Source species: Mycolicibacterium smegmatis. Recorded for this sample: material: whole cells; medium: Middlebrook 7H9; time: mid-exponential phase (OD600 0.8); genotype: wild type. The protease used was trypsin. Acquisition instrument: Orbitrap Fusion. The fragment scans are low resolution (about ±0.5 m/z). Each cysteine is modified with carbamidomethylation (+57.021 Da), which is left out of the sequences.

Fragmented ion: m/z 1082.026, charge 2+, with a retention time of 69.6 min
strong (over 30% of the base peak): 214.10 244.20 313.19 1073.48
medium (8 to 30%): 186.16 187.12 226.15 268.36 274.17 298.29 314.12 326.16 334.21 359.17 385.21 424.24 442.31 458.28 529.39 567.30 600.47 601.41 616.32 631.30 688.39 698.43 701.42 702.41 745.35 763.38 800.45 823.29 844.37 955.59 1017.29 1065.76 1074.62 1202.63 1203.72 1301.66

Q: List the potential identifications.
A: VNVESGEFVEGDTVTAAVDPK - very high

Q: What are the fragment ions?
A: a2 = 186.16, b2 = 214.10, y2-18 = 226.15, y2 = 244.20, b3 = 313.19, y3 = 359.17, b4-18 = 424.24, b4 = 442.31, y4 = 458.28, y5 or b5 = 529.39, y6 = 600.47, b7-17 = 698.43, y7 = 701.42, y7 isotope = 702.41, y8 = 800.45, b8-18 = 844.37, y12 = 1202.63, y12 isotope = 1203.72, y13 = 1301.66

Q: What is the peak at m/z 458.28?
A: Identity of m/z 458.28: y4 - the last 4 residues (VDPK), charge 1+.

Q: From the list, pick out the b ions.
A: b2, b3 and b4.

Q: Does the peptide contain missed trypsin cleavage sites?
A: No, none.